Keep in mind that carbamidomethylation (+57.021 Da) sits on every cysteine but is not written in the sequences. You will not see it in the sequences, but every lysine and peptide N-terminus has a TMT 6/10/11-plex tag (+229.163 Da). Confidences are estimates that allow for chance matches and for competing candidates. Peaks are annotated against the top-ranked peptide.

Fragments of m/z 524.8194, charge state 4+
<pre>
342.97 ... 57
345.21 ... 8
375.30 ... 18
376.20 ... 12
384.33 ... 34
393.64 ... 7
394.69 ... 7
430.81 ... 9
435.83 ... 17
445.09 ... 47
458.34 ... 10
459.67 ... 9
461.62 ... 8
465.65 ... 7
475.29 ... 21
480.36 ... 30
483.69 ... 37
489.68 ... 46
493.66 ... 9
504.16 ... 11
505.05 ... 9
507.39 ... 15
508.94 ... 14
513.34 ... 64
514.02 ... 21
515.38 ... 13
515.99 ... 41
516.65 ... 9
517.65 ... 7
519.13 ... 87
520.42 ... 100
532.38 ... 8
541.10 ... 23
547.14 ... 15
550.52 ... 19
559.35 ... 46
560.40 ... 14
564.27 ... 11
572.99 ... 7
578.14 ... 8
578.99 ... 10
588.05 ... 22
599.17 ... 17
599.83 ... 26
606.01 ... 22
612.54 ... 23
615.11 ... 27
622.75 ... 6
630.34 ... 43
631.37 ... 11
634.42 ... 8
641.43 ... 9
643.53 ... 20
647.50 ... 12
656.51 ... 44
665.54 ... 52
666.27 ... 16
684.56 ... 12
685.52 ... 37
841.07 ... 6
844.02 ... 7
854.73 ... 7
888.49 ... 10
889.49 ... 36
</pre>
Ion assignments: {"y3": 345.21, "y4": 458.34, "y5": 559.35, "y6": 630.34, "y12++": 666.27, "b8++": 564.27, "b9++": 615.11, "b10++": 665.54, "prec-H2O++++": 520.42, "y5 isotope": 560.40, "y6 isotope": 631.37}
Likeliest peptide: RLPVATIFTTHATLLGR - 0.50
Observed mass: 2095.248 Da

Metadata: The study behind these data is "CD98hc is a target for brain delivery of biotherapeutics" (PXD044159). Organism(s): Homo sapiens. Digest: trypsin. Which instrument and fragmentation? Orbitrap Fusion and CID. MS2 resolution: low (0.5 m/z tolerance).